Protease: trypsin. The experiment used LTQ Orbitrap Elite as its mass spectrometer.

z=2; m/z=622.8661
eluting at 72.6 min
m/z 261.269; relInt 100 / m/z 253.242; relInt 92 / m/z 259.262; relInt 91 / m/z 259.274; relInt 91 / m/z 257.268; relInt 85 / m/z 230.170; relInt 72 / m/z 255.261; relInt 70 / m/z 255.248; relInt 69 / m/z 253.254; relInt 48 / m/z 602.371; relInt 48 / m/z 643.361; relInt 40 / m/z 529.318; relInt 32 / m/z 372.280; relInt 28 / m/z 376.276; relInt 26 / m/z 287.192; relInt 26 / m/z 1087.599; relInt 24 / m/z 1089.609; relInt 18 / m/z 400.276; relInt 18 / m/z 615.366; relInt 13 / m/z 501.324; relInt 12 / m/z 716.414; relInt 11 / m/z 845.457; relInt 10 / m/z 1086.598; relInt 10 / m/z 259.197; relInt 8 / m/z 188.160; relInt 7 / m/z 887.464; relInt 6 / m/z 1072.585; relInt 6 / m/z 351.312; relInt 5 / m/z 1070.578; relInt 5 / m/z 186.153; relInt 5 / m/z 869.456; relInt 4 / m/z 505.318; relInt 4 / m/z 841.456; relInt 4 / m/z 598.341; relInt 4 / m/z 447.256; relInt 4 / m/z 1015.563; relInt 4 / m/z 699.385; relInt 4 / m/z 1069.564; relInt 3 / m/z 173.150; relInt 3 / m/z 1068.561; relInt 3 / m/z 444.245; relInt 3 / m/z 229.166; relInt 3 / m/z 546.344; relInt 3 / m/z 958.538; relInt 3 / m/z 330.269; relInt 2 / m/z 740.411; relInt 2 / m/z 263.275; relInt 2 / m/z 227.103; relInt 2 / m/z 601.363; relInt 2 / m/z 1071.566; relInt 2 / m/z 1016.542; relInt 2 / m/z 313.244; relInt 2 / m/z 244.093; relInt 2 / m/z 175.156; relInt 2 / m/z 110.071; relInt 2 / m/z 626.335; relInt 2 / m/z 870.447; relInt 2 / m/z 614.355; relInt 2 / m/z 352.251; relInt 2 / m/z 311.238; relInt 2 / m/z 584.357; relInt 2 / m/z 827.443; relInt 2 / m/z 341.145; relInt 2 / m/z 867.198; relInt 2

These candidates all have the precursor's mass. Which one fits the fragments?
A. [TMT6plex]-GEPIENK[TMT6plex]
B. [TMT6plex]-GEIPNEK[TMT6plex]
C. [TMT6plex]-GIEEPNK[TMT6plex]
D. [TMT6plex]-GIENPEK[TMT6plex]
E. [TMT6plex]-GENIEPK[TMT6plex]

Option: D; peptide: [TMT6plex]-GIENPEK[TMT6plex].

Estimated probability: 0.99
Explained peaks:
y1	376.276
y2	505.318
y3	602.371
y4	716.414
y5	845.457
y6	958.538
b1	287.192
b2	400.276
b3	529.318
b4	643.361
b5	740.411
b6	869.456
y3-18	584.357
y4-17	699.385
y5-18	827.443
b4-17	626.335
a1	259.197
a2	372.280
a3	501.324
a4	615.366
a6	841.456
p-17^2	614.355
ENP internal	341.145
intact tag	230.170